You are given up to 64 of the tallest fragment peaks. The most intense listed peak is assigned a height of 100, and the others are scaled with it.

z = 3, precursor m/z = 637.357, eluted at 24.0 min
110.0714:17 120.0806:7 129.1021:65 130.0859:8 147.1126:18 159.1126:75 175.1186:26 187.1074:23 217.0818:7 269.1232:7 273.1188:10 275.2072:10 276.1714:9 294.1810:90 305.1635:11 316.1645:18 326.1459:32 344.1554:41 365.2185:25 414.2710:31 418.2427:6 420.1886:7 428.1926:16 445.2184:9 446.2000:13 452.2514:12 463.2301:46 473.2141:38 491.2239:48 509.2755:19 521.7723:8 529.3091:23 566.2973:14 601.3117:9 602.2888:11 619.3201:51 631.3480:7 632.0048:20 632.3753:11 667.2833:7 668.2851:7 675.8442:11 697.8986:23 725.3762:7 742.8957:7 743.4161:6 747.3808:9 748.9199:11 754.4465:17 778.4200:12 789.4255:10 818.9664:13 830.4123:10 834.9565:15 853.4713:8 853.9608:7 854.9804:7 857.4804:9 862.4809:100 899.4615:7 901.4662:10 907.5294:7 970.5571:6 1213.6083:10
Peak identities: 147.1126: y1 +K, 275.2072: y2 +K, 907.5294: y8, 632.3753: y11^2 +SLR, 697.8986: y12^2 +M, 754.4465: y13^2 +L, 818.9664: y14^2 +E, 862.4809: y15^2 +S, 187.1074: b2 +SV, 129.1021: y1-H2O, 130.0859: y1-NH3, 853.4713: y15-H2O^2, 853.9608: y15-NH3^2, 159.1126: a2, 631.3480: p-H2O^3, 110.0714: imm(H)
Match: SVSELMSLRPEAVHVKK [almost certain]
Elemental formula: C83H144N24O25S | Backbone bonds with an ion: 8 of 16 | Protein: P-type Zn(2+) transporter (Amuc_1095, B2UR36) | Location: 133-149 | Taxon: Akkermansia muciniphila | Precursor neutral mass: 1909.049 Da | Order not shown by the fragments: S1-V2, S7-R9, P10-V15

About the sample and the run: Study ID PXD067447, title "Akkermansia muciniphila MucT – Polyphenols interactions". organism=Akkermansia muciniphila ATCC BAA-835. Sample details: strain: MucT (ATCC BAA-835); material: cells; medium: basal medium; treatment: vehicle control; time: 12 h. The proteins had been digested by trypsin. Instrument: Orbitrap Exploris 480 (fragmentation by HCD).